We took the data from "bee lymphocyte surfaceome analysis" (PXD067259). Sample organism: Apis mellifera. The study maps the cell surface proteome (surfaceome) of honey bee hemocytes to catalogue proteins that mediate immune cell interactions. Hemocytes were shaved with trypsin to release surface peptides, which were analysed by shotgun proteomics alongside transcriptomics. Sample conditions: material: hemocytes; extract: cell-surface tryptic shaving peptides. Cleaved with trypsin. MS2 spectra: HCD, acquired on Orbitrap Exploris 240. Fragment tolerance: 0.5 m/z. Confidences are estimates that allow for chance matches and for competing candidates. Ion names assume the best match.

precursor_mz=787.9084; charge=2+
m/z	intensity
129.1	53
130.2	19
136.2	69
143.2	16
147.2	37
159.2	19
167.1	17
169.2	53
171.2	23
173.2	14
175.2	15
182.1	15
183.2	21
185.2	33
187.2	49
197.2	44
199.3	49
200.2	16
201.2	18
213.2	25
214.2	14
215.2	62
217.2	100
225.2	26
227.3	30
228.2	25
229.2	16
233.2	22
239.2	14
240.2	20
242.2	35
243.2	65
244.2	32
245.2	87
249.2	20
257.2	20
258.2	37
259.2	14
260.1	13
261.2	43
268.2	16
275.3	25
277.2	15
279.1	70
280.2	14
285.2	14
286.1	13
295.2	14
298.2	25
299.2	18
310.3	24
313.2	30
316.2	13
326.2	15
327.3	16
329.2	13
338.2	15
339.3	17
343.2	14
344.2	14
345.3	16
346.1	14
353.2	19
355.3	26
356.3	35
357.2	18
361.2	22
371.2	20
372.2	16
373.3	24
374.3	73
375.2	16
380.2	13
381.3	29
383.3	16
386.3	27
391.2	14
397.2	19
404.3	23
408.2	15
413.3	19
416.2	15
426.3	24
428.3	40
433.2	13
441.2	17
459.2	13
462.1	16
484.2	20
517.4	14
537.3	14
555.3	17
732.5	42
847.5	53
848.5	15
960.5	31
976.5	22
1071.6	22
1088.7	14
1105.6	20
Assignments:
129.1 y1-H2O
147.2 y1
215.2 a2
225.2 b2-H2O
243.2 b2
338.2 b3-H2O
356.3 b3
976.5 y8
1071.6 b9-H2O
Candidate: ELIENKSM[Oxidation]QEIPK
Match probability: 80%
Could also be: other, probability 20%